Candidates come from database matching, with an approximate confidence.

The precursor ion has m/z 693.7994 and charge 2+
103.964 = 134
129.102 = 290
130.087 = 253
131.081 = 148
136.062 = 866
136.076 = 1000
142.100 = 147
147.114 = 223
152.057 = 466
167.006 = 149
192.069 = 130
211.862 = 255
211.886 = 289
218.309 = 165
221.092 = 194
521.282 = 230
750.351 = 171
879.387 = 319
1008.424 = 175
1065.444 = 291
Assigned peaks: 521.282 y4 | 750.351 y6 +ND | 879.387 y7 +E | 1008.424 y8 +E | 1065.444 y9 +G | 221.092 b2 +YG | 136.076 imm(Y)
Potential peptides:
* YGTGEENDFQAR 99%
Chemical formula: C58H83N17O23; Monoisotopic mass: 1385.5848 Da; Precursor error: -0.4 ppm; Cleavages seen: 6 of 11; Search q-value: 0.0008; Source protein: UDP-N-acetylmuramate--L-alanine ligase (murC, P40778); Residues: 221-232; Order not shown by the fragments: Y1-G2, N7-D8, F9-R12

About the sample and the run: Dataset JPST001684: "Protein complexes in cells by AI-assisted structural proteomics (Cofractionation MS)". Organism(s): Bacillus subtilis subsp. subtilis str. 168. Recorded for this sample: strain: 168. Protein cleavage by trypsin. What were the spectra measured on? Q Exactive.